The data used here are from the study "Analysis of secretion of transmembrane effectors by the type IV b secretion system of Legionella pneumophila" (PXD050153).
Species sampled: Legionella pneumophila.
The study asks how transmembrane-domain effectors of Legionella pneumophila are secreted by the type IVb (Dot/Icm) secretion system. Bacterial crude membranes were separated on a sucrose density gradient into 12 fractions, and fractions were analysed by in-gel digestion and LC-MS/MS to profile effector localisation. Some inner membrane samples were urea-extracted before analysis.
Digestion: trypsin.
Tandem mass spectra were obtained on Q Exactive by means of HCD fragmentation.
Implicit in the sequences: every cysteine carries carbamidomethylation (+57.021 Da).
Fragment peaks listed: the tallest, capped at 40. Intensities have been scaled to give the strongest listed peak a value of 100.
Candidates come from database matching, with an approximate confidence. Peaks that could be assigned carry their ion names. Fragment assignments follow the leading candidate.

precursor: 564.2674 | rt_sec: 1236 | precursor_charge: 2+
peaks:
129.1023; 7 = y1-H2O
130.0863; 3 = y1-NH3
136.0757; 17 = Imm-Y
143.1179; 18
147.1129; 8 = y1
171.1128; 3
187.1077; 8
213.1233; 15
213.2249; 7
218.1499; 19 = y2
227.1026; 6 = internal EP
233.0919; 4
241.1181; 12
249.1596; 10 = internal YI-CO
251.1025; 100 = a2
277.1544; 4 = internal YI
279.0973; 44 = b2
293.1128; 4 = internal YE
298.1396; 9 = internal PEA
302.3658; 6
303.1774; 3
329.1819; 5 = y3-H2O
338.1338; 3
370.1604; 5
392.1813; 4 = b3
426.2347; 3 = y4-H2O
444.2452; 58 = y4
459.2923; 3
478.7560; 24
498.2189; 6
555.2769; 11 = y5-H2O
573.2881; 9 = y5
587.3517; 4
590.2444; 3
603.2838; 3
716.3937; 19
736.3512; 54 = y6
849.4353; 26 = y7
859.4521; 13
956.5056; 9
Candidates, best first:
#1 DYIYEPEAK [99%]
Elemental formula: C52H74N10O18 | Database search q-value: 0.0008 | Measured neutral mass: 1126.520 Da | Cleavage: one end was not made by the enzyme